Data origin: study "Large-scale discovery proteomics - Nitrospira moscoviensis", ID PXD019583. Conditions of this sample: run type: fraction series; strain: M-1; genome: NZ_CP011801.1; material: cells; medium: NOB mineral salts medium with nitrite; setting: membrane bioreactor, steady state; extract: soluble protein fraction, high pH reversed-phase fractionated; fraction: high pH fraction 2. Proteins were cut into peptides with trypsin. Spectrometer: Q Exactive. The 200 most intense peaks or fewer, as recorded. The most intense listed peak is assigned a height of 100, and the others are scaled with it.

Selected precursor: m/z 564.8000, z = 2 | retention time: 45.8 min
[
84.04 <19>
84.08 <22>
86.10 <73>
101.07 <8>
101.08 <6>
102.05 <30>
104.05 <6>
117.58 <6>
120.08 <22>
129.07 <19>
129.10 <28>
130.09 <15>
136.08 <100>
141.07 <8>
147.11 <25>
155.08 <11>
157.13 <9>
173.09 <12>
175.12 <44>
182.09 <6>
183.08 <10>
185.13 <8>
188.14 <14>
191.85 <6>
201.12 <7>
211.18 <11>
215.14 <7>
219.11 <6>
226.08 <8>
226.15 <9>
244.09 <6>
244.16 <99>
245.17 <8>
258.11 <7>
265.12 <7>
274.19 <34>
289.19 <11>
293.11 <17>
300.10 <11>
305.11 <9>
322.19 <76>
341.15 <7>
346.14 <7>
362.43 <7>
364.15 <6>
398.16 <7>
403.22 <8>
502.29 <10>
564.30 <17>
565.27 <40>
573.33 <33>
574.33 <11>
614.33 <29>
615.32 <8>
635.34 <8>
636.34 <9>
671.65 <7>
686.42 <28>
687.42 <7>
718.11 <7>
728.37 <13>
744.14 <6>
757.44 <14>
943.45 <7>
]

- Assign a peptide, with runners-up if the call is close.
  AGENALAVIDR - 0.99

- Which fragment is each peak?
  m/z 175.12: y1
m/z 403.22: y3
m/z 502.29: y4
m/z 573.33: y5
m/z 686.42: y6
m/z 757.44: y7
m/z 129.07: b2
m/z 258.11: b3
m/z 101.07: a2
m/z 84.04: Imm-E-H2O
m/z 86.10: Imm-L/I
m/z 102.05: Imm-E
m/z 574.33: y5 isotope
m/z 687.42: y6 isotope

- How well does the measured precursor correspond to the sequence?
  Computed m/z 564.8040, giving -7.1 ppm error.

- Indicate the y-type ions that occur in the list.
  y1, y3, y4, y5, y6 and y7.

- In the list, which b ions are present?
  b2 and b3.

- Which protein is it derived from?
  Copper/silver efflux system, membrane component (cusA, A0A0K2GIB8), residues 293 to 303.